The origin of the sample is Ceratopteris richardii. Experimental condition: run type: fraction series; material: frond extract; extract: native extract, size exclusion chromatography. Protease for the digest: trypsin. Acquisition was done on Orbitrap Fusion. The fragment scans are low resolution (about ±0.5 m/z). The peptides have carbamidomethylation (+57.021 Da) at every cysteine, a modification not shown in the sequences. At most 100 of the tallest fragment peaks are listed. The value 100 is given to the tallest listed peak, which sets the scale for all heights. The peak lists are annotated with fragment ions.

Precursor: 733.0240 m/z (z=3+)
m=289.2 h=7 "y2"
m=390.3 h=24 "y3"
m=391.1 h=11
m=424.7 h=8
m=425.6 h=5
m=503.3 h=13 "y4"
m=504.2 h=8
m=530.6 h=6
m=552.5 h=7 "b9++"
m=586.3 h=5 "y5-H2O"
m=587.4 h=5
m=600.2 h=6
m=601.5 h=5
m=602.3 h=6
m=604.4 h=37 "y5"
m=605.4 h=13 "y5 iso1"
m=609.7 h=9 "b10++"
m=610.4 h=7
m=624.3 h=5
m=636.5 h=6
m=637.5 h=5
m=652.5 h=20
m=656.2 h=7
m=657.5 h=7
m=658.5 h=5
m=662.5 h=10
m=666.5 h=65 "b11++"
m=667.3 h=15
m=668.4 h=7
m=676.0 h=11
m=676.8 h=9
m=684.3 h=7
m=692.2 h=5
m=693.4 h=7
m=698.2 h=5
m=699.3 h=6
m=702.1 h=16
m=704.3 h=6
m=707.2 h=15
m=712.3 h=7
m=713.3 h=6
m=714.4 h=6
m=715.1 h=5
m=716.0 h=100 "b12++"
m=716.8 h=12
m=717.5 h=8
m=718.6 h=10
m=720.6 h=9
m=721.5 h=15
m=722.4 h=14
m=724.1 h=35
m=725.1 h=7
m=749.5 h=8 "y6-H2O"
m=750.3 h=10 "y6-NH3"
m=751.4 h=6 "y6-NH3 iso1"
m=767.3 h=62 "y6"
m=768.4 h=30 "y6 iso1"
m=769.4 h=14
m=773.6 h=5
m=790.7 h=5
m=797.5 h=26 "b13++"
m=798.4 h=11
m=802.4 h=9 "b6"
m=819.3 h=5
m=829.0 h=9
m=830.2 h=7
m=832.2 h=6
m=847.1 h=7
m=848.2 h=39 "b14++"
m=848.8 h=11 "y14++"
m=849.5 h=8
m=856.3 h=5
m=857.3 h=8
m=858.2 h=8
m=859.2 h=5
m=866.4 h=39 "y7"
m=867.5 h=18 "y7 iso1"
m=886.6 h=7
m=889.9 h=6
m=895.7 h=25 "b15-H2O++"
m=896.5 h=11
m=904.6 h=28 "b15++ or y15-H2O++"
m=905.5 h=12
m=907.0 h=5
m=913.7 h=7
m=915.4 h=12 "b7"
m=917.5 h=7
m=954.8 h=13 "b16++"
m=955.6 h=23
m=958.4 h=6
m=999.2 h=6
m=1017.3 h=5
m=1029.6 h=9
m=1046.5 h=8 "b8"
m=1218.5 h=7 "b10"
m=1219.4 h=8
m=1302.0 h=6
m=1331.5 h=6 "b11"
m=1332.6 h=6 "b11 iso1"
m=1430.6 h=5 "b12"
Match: KQDEDWLMGDIVYTLTNR
Conf.: very high, 99%
Close rivals: -
Formula: C96H149N25O32S
Theoretical neutral mass: 2196.0521 Da
Intensity explained: 52%
Bond coverage: 12 of 17
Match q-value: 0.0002
From protein: 1,4-alpha-glucan branching enzyme (KP509_17G017100, A0A8T2SVY4)
Residues: 580-597
Observed mass: 2196.050 Da
Stretches of unproven order: K1-E4, D5-W6, N17-R18